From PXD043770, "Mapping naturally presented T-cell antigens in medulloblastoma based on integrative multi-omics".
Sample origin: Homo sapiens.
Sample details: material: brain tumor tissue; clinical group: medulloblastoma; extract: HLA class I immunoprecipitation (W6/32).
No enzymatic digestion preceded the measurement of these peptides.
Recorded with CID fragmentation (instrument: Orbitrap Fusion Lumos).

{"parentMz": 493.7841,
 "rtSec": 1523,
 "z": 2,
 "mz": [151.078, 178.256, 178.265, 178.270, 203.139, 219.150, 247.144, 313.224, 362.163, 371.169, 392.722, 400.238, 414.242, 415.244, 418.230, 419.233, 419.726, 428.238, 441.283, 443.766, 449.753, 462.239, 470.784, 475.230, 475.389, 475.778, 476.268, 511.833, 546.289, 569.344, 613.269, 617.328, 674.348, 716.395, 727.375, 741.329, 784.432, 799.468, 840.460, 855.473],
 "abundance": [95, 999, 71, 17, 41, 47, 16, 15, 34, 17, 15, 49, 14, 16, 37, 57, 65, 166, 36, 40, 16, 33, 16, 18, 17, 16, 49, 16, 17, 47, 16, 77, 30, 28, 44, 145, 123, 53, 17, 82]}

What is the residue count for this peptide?
9 residues in total.

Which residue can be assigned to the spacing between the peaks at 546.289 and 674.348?
They sit 128.059 apart, and that matches glutamine (Q) (residue mass 128.059).

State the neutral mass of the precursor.
985.554 Da, which is the difference m/z − 1.00728 multiplied by 2.

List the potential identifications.
KLAQQSQAL (0.99)

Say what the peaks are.
y2 = 203.139, b3 = 313.224, b7^2 = 392.722, y4 = 418.230, b8-H2O^2 = 419.233, b8-NH3^2 = 419.726, b8^2 = 428.238, b4 = 441.283, y5 = 546.289, b5 = 569.344, y6 = 674.348, y7-H2O = 727.375, b7 = 784.432, y8-H2O = 840.460, b8 = 855.473

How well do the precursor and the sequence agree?
The error is -2.0 ppm relative to the theoretical m/z of 493.7851.